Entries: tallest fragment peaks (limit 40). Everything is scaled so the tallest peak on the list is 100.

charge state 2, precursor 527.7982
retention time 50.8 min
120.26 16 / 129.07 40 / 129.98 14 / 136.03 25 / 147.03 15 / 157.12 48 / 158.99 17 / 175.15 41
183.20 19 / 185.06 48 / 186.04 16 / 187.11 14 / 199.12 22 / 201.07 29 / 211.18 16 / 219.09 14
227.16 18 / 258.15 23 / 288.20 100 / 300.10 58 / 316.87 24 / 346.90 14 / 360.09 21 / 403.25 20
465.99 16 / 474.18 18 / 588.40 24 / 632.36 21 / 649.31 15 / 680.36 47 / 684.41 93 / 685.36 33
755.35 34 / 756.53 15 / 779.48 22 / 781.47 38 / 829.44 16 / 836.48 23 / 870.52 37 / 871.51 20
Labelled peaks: 175.15 y1 +R, 288.20 y2 +L, 403.25 y3 +D, 474.18 y4 +A, 684.41 y6 +PI, 755.35 y7 +A, 870.52 y8 +D, 185.06 b2 +LA, 300.10 b3 +D, 157.12 a2 or y1-H2O, 685.36 y6 M+1, 756.53 y7 M+1, 871.51 y8 M+1
Call: LADAPIADLR
Est. probability: 99%
Mods: none; Chemical formula: C46H79N13O15; Monoisotopic mass: 1053.5819 Da; Matched intensity: 49%; Stretches of unproven order: L1-A2, P5-I6

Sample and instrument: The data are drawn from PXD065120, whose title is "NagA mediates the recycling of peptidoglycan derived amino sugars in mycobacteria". Species sampled: Mycolicibacterium smegmatis. Sample conditions: material: whole cells; medium: Middlebrook 7H9; time: mid-exponential phase (OD600 0.8); genotype: nagA deletion mutant. Enzyme: trypsin. Instrument used: Orbitrap Fusion. Fragments were measured at unit resolution, so match them within 0.5 m/z.